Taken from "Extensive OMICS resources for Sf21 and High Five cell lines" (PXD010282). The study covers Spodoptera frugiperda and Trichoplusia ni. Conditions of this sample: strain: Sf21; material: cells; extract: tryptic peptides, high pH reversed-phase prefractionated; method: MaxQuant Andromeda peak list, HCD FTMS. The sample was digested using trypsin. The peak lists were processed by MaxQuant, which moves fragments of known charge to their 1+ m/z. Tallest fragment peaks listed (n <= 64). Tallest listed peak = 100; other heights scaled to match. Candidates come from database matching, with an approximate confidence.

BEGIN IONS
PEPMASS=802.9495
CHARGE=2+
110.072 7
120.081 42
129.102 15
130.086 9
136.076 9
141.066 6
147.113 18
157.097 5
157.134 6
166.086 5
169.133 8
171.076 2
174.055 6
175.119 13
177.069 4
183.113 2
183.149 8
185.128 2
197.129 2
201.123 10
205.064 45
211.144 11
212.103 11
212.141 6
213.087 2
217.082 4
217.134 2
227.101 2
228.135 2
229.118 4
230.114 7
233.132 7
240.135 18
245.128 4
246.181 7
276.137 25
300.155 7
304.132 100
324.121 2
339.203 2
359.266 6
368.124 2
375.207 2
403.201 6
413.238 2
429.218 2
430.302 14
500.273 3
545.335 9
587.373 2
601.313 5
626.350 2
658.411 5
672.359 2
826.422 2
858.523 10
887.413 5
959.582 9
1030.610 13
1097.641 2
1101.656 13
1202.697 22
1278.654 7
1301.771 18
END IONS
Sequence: M[+15.9949]GVVTAATSLIDALVK
Confidence in the match: 99%
Modified residues: oxidation on M1; Monoisotopic mass: 1603.8855 Da; Backbone bonds with an ion: 13 of 15; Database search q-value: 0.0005; Neutral mass: 1603.884 Da; Peptide ends: one end was not made by the enzyme
Ion assignments:
| m/z | ion |
|---|---|
| 129.102 | y_1-H2O |
| 130.086 | y_1-NH3 |
| 141.066 | b_2-CH4SO |
| 147.113 | y_1 |
| 157.097 | internal-GV |
| 157.134 | internal-AL-CO |
| 177.069 | a_2 |
| 183.113 | internal-VT-H2O |
| 185.128 | internal-AL |
| 201.123 | internal-VT |
| 205.064 | b_2 |
| 229.118 | internal-ID |
| 240.135 | b_3-CH4SO |
| 246.181 | y_2 |
| 276.137 | a_3 |
| 300.155 | internal-IDA |
| 304.132 | b_3 |
| 339.203 | b_4-CH4SO |
| 359.266 | y_3 |
| 375.207 | a_4 |
| 403.201 | b_4 |
| 413.238 | internal-LIDA |
| 430.302 | y_4 |
| 545.335 | y_5 |
| 658.411 | y_6 |
| 858.523 | y_8 |
| 959.582 | y_9 |
| 1030.610 | y_10 |
| 1101.656 | y_11 |
| 1202.697 | y_12 |
| 1301.771 | y_13 |